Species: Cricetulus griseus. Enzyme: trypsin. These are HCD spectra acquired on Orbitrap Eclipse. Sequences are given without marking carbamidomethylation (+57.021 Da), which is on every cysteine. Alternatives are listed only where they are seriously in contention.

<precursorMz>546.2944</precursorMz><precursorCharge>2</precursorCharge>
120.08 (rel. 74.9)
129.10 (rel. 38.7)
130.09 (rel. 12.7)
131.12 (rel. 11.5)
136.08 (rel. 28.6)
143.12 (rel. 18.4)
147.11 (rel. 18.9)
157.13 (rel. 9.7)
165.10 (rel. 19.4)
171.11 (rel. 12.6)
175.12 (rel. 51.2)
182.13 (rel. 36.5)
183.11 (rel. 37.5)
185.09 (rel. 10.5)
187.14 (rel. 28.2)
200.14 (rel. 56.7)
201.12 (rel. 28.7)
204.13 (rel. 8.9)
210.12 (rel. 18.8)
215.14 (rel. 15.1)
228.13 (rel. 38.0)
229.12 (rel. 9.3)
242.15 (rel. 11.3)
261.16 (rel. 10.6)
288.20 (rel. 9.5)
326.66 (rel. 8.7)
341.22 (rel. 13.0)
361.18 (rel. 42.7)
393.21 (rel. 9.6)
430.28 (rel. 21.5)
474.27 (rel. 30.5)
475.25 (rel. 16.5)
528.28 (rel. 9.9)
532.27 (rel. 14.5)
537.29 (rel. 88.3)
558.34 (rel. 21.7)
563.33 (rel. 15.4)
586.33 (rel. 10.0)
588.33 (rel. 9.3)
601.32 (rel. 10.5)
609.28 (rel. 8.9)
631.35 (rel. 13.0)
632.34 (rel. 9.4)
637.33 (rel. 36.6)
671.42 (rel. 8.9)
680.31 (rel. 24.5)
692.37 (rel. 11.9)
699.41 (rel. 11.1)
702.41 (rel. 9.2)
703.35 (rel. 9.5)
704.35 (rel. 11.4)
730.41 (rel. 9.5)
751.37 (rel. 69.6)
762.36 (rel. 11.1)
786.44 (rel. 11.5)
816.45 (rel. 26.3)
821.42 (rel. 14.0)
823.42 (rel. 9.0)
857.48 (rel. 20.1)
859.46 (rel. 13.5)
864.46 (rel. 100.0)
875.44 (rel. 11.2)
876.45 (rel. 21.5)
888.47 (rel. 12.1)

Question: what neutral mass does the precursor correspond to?
1090.574 Da [(m/z − 1.00728) × 2].

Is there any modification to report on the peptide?
No, there is none to report.

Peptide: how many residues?
Number of residues: 9.

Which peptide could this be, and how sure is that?
QVLNYLGER (near certain)

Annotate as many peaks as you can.
Imm-Y at 136.08; internal LG-CO at 143.12; internal LG at 171.11; y1 at 175.12; a2 at 200.14; b2-H2O at 210.12; b2 at 228.13; b3 at 341.22; y3 at 361.18; y4 at 474.27; p-H2O²⁺ at 537.29; y5 at 637.33; y6 at 751.37; y7 at 864.46
Probable co-eluting peptide: AGQHSQAVADLQAALR/3 at m/z 545.96, with y2 at 288.20; y4 at 430.28; y5 at 558.34; y6 at 671.42; b7 at 680.31; y7 at 786.44; y8 at 857.48